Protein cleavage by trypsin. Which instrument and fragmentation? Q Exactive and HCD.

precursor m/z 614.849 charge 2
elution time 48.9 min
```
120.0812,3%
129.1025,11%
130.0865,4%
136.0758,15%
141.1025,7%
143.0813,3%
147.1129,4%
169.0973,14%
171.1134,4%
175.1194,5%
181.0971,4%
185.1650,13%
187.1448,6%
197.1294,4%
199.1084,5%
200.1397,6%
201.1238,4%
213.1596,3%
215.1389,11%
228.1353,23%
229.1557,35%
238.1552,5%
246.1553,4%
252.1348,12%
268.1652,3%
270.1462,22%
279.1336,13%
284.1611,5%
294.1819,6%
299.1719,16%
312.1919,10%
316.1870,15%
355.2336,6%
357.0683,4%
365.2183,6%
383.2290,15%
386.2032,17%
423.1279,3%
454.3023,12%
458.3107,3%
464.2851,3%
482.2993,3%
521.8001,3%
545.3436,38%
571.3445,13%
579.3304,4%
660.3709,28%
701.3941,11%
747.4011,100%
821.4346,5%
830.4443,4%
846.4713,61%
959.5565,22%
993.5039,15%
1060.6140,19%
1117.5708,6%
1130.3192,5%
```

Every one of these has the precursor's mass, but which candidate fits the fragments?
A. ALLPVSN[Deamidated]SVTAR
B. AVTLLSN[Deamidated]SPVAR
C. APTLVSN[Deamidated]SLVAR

C, which is APTLVSN[Deamidated]SLVAR.

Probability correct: 99%
Ion assignments: 141.10 [a2]; 169.10 [b2]; 171.11 [int VA]; 175.12 [y1]; 181.10 [int PT-H2O]; 185.17 [int LV-CO]; 187.14 [int TL-CO]; 197.13 [int TL-H2O]; 199.11 [int PT]; 201.12 [int SL]; 213.16 [int LV]; 215.14 [int TL]; 246.16 [y2]; 252.13 [b3-H2O]; 270.15 [b3]; 294.18 [int PTL-H2O]; 312.19 [int PTL]; 355.23 [a4]; 365.22 [b4-H2O]; 383.23 [b4]; 454.30 [a5]; 458.31 [y4]; 464.29 [b5-H2O]; 482.30 [b5]; 521.80 [y10-H2O(2+)]; 545.34 [y5]; 579.33 [y11(2+)]; 660.37 [y6]; 747.40 [y7]; 846.47 [y8]; 959.56 [y9]; 1060.61 [y10]